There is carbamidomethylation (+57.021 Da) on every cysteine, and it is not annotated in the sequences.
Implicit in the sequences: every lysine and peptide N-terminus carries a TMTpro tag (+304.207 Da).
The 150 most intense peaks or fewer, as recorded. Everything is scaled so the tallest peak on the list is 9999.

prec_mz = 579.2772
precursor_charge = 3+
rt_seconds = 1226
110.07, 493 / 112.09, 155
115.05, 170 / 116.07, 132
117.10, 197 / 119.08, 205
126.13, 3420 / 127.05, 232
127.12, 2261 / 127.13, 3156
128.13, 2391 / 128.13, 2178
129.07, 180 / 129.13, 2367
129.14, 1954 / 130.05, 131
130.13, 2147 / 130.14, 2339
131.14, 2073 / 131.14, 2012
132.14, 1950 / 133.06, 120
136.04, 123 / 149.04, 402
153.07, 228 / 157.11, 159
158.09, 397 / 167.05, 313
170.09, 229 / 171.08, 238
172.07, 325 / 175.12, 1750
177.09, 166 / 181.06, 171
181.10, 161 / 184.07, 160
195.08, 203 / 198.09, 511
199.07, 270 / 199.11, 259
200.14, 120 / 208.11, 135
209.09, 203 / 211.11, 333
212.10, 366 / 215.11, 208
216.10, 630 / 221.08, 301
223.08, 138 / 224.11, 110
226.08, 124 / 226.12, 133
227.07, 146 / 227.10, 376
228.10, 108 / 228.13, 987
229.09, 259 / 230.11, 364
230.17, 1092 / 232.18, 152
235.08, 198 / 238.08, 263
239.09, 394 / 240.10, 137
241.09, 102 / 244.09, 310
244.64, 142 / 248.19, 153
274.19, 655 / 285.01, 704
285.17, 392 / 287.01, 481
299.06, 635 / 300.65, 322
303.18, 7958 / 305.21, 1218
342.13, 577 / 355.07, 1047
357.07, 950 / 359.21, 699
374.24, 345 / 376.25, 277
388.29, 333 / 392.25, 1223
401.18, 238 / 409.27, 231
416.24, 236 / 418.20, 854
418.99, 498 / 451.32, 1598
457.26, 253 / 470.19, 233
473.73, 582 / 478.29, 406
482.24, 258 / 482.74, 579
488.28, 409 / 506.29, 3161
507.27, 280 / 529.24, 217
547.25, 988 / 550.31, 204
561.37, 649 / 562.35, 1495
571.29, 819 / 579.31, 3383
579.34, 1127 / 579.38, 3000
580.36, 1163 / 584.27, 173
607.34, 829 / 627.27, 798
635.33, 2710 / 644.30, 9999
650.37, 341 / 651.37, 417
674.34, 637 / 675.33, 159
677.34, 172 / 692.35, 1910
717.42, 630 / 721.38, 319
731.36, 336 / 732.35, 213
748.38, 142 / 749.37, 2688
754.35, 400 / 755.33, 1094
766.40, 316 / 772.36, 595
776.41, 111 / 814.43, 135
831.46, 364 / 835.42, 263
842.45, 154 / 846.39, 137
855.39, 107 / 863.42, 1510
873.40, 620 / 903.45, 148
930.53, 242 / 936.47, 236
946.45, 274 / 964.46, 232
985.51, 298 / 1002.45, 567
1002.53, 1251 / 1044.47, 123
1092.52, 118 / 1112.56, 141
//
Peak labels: 175.12 = y1, 303.18 = y2, 418.20 = y3, 547.25 = y4, 644.30 = y5, 772.36 = y6, 873.40 = y7, 1044.47 = y9, 392.25 = b1, 506.29 = b2, 635.33 = b3, 692.35 = b4, 749.37 = b5, 863.42 = b6, 964.46 = b7, 1092.52 = b8, 157.11 = y1-H2O, 158.09 = y1-NH3, 285.17 = y2-H2O, 401.18 = y3-NH3, 529.24 = y4-H2O, 627.27 = y5-NH3, 754.35 = y6-H2O, 755.33 = y6-NH3, 855.39 = y7-H2O, 488.28 = b2-H2O, 674.34 = b4-H2O, 675.33 = b4-NH3, 731.36 = b5-H2O, 732.35 = b5-NH3, 846.39 = b6-NH3, 946.45 = b7-H2O, 478.29 = a2, 607.34 = a3, 721.38 = a5, 835.42 = a6, 936.47 = a7, 115.05 = internal GG, 172.07 = internal GN, 198.09 = internal NT-H2O, 199.11 = internal PE-CO, 209.09 = internal PE-H2O, 212.10 = internal TQ-H2O, 216.10 = internal NT, 226.08 = internal NE-H2O, 226.12 = internal QP, 227.10 = internal PE, 229.09 = internal GGN, 230.11 = internal TQ, 244.09 = internal NE, 342.13 = internal PED, 470.19 = internal QPED, 112.09 = imm(R-NH3), 305.21 = whole tag, 126.13 = reporter, 127.12 = reporter, 127.13 = reporter, 128.13 = reporter, 128.13 = reporter, 129.13 = reporter, 129.14 = reporter, 130.13 = reporter, 130.14 = reporter, 131.14 = reporter, 131.14 = reporter, 132.14 = reporter
Sequence: SNEGGNTQPEDQR
Certainty: firm, 99%
Not ruled out: -
Molecular formula: C62[13C]7H111N21[15N]2O29
Theoretical neutral mass: 1734.8094 Da
Mass error: +0.2 ppm
Share of listed intensity explained: 68%
Bonds covered: 12 of 12
Protein match: E3 ubiquitin-protein ligase RNF213 (Rnf213, E9Q555)
Taxon: Mus musculus
Observed mass: 1734.810 Da

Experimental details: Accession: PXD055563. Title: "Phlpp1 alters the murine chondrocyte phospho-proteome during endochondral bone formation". The sample was sourced from Mus musculus. Recorded for this sample: material: chondrocytes; extract: total protein (unenriched); fraction: 03. Digestion enzyme: trypsin. Run on Orbitrap Fusion Lumos.